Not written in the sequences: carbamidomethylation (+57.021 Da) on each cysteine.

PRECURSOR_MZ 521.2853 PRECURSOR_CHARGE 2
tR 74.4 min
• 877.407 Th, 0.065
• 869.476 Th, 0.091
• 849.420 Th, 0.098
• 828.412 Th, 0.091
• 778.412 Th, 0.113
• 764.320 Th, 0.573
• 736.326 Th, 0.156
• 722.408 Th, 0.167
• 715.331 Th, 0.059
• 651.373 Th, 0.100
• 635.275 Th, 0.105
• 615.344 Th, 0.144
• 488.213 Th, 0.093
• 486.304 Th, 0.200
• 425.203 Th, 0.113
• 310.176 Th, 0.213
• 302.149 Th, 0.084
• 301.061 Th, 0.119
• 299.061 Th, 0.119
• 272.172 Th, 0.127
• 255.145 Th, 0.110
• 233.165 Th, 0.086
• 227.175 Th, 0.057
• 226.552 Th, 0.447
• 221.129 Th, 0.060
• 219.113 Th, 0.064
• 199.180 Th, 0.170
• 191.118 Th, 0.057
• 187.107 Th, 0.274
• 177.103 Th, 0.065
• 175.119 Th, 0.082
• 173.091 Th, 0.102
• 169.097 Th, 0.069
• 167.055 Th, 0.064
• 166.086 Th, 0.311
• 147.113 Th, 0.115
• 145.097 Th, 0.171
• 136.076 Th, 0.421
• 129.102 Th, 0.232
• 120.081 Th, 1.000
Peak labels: y1 +K 147.113, y2 +Y 310.176, y3 +D 425.203, y5 +LL 651.373, y6 +A 722.408, y7 +F 869.476, b2 +AT 173.091, y1-H2O 129.102, b3-H2O 302.149, a2 145.097, immonium F 120.081, immonium Y 136.076
First choice: ATFALLDYK
Certainty: high
Alternatives: none in contention
Mods: none
Matched intensity: 41%
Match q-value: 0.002
From protein: Galactose-1-phosphate uridylyltransferase (galT, A0ABX5QPN1)
Location: 114-122
Neutral mass: 1040.556 Da
Peptide ends: one end was not made by the enzyme
Stretches of unproven order: A1-T2

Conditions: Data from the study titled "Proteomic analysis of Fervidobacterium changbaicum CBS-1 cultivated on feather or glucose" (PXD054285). Sample organism: Fervidobacterium changbaicum. The sample: strain: CBS-1; genome: CP026721. The protease used was trypsin. Instrument of acquisition: Orbitrap Exploris 480.